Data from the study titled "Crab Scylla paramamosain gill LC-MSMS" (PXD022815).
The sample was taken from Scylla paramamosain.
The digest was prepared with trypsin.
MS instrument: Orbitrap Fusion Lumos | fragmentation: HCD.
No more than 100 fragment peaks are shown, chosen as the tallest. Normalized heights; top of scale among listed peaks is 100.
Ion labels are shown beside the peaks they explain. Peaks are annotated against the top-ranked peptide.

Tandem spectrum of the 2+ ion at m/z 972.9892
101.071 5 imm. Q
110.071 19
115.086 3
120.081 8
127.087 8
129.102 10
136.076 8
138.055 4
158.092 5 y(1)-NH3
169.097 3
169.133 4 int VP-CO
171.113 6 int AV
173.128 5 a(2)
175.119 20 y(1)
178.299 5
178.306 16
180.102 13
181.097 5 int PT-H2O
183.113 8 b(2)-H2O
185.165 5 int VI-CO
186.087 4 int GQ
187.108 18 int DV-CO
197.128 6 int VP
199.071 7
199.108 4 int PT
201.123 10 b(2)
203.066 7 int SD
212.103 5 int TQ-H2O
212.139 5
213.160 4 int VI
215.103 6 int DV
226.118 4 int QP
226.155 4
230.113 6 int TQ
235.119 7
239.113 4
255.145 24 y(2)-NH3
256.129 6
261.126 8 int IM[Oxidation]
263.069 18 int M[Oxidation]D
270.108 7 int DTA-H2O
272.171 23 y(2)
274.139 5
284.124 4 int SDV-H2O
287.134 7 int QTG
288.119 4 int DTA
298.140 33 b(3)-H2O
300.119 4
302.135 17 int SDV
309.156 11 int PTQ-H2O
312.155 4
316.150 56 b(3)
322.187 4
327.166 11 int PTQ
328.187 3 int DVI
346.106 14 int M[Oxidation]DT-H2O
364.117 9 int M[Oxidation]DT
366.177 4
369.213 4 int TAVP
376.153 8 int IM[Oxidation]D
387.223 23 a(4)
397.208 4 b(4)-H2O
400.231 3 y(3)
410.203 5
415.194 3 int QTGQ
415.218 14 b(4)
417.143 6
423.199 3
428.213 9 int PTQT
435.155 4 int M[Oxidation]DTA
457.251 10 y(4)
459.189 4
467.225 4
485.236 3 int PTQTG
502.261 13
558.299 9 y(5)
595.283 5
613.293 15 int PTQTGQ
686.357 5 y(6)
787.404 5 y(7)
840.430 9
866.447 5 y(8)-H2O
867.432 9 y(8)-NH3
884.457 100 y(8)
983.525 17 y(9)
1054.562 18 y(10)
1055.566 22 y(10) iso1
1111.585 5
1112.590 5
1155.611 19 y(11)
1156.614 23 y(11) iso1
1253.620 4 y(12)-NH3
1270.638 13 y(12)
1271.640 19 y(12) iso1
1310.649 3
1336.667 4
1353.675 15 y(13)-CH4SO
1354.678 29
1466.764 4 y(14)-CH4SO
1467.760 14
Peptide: LSDVIM[Oxidation]DTAVPTQTGQPR (confident)
Modified residues: oxidation on M6 | Formula: C81H137N23O30S | Matched intensity: 75% | Bond coverage: 15 of 17 | Taxon: Scylla paramamosain | Stretches of unproven order: L1-S2, I5-M6